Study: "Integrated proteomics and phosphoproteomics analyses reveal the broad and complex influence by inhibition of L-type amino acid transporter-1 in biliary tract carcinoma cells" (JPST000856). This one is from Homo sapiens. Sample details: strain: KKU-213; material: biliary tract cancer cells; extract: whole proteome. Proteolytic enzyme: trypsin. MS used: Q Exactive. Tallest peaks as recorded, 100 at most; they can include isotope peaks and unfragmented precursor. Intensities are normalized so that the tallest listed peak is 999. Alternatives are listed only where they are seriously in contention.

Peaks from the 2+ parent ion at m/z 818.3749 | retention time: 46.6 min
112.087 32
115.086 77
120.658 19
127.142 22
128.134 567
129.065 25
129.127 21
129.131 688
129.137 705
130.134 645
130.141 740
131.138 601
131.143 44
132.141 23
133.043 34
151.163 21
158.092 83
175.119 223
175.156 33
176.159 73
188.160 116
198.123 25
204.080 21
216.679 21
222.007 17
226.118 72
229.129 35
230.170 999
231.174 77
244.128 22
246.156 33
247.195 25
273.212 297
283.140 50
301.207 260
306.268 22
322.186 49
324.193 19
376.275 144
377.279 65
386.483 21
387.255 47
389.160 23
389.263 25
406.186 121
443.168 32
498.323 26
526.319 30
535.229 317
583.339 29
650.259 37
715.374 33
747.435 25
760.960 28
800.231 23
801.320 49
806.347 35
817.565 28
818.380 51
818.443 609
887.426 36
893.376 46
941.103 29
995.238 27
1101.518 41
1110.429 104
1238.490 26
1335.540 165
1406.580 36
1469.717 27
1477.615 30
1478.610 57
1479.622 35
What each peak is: 175.119 is y1 +R; 246.156 is y2 +A; 406.186 is y3 +C[+57.0215]; 535.229 is y4 +E; 650.259 is y5 +D; 806.347 is y7 +GV; 893.376 is y8 +S; 1110.429 is y10 +GC[+57.0215]; 1238.490 is y11 +Q; 1335.540 is y12 +P; 301.207 is b1 +[+229.1629]-A; 526.319 is b3 +PQ; 583.339 is b4 +G; 887.426 is b7 +C[+57.0215]SG; 1101.518 is b9 +VD; 158.092 is y1-NH3; 229.129 is y2-NH3; 389.160 is y3-NH3; 273.212 is a1; 498.323 is a3; 198.123 is int PQ-CO; 226.118 is int PQ; 244.128 is int SGV; 283.140 is int PQG; 443.168 is int PQGC[+57.0215]; 112.087 is immonium R-NH3; 133.043 is immonium C(cam); 230.170 is cleaved tag; 128.134 is reporter ion; 129.127 is reporter ion; 129.131 is reporter ion; 129.137 is reporter ion; 130.134 is reporter ion; 130.141 is reporter ion; 131.138 is reporter ion; 131.143 is reporter ion; 132.141 is reporter ion 13C; 231.174 is cleaved tag 13C
Sequence: [+229.1629]-APQGC[+57.0215]SGVDEC[+57.0215]AR
Probability: 99%
Mods: a TMT 6/10/11-plex tag on the N-terminus, carbamidomethylation on C5 and carbamidomethylation on C11
Chemical formula: C61[13C]4H107N20[15N]O24S2
Monoisotopic mass: 1634.7344 Da
Precursor mass error: +0.5 ppm
Bonds covered: 12 of 12
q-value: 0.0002
Protein: Pre-B-cell leukemia transcription factor-interacting protein 1 (PBXIP1, Q96AQ6)
Neutral mass: 1634.735 Da
Stretches of unproven order: none